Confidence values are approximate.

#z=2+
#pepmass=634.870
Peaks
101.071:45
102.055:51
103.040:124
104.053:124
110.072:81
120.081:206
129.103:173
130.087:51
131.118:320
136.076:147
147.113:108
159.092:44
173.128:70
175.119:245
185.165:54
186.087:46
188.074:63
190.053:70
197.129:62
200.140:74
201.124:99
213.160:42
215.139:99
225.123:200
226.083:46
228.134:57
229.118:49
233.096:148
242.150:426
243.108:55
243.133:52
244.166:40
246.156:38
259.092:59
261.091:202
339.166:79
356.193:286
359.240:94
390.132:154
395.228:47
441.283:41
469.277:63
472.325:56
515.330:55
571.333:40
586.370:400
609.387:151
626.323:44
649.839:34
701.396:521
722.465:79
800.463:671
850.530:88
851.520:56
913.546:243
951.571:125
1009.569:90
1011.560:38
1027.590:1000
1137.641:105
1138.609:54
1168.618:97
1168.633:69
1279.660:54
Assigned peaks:
  175.119 y1
  515.330 y4
  586.370 y5
  701.396 y6
  800.463 y7
  913.546 y8
  1027.590 y9
  242.150 b2
  356.193 b3
  469.277 b4
  1137.641 y10-H2O
  225.123 b2-NH3
  339.166 b3-NH3
  441.283 a4
  185.165 int. LV-CO
  186.087 int. AN
  200.140 int. NL-CO
  213.160 int. LV
  228.134 int. NL
  243.108 int. QN
  101.071 imm Q
Possible identities:
1) LQNLVDANLLR (99%)
Formula: C55H97N17O17
Matched intensity: 55%
Backbone bonds with an ion: 7 of 10
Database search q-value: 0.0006
Protein: Dynein heavy chain, putative (Tb03.27F10.490, Q57WX6)
Residues: 1405-1415
Protein's organism: Trypanosoma brucei

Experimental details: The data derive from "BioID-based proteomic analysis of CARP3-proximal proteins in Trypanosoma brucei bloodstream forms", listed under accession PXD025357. The sample is from Trypanosoma brucei. Sample details: material: cells; time: bloodstream form. The sample was digested using trypsin. The mass spectrometer was Q Exactive. Where isotope peaks gave a fragment's charge, it was converted to its singly charged m/z.